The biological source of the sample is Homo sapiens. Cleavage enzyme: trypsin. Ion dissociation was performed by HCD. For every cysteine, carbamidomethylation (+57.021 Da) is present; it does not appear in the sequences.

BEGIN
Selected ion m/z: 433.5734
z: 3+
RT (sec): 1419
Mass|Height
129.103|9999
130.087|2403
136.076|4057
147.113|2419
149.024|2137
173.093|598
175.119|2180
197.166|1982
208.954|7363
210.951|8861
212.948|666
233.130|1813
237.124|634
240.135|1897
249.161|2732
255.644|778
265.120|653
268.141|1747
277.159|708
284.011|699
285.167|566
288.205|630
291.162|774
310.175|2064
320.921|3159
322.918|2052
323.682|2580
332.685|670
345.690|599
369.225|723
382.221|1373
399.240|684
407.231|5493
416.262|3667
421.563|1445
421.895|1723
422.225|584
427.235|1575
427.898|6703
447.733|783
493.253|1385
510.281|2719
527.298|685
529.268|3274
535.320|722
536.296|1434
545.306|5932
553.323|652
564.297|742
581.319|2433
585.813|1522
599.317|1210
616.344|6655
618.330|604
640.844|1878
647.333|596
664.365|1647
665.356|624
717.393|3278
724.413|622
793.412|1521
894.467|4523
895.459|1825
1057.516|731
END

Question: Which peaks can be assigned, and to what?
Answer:
  129.103 y1-H2O
  130.087 y1-NH3
  136.076 Imm-Y
  147.113 y1
  310.175 y2
  323.682 y5-H2O^2+
  332.685 y5^2+
  407.231 y3
  427.898 precursor-NH3^3+
  447.733 y7^2+
  529.268 y8^2+
  535.320 y4
  585.813 y9^2+
  647.333 y5-NH3
  664.365 y5
  793.412 y6
  894.467 y7
  1057.516 y8

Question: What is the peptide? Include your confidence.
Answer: KIYTEEKPYK
Confidence: high
Likely co-fragmented peptide: QRPQATAEQIR, 3+, precursor 433.24. Ions: y1 175.119, b2 285.167, y2 288.205, b3 382.221, y3 416.262, b4 510.281, y4 545.306, b5 581.319, y5 616.344, y6 717.393